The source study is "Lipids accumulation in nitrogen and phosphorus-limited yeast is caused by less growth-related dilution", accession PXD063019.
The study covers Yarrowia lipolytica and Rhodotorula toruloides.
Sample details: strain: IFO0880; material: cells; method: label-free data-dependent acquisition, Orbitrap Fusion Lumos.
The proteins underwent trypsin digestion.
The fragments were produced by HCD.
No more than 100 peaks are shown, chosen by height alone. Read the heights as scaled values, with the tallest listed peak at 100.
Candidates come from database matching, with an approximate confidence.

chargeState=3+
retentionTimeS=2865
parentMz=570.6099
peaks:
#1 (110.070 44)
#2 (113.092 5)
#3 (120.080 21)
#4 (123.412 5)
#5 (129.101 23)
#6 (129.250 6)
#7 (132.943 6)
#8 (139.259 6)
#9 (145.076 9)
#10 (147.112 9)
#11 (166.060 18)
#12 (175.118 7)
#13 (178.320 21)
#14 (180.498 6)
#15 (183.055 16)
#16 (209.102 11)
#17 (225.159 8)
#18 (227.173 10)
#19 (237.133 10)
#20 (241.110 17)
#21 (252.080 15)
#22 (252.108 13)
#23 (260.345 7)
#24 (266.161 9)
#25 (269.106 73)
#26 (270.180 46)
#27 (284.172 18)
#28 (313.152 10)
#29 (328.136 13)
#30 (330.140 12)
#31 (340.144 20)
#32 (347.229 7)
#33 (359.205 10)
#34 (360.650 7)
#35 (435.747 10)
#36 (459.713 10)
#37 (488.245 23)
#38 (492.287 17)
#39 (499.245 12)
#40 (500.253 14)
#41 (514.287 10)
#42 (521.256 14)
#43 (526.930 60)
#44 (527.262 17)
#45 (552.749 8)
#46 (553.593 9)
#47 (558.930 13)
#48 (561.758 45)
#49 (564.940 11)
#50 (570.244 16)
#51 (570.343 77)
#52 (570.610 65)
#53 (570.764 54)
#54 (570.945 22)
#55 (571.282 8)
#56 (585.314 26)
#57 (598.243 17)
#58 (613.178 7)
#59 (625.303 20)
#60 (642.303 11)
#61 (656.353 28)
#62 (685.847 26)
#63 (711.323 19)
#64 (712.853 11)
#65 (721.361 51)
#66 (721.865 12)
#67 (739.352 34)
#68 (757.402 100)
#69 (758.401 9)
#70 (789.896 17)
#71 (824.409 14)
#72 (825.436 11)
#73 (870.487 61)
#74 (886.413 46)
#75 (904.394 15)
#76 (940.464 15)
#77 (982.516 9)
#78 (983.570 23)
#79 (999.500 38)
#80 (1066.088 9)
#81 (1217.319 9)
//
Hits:
1. MHASNGILFNHESPR (confidence 0.99)
Precursor error: -1.5 ppm
Specificity: one end was not made by the enzyme
Annotated peaks:
269.106  b(2)
570.610  prec+++
526.930  y(14)+++
721.361  y(13)++
886.413  y(7)
110.070  immonium H
999.500  y(8)
739.352  y(6)
685.847  y(12)++
585.314  y(10)++
488.245  y(4)
570.945  prec+++ isotope
120.080  immonium F
625.303  y(5)
340.144  b(3)
711.323  b(7)
527.262  y(14)+++ isotope
598.243  b(6)
789.896  y(14)++
241.110  a(2)
570.244  a(6)
500.253  y(8)++
824.409  b(8)
252.108  int. NH
721.865  y(13)++ isotope
330.140  int. ASNG
564.940  prec-NH3+++
209.102  int. HA
712.853  y(13)-NH3++
227.173  int. IL
313.152  y(5)++
359.205  y(3)
571.282  prec+++ 2nd isotope
175.118  y(1)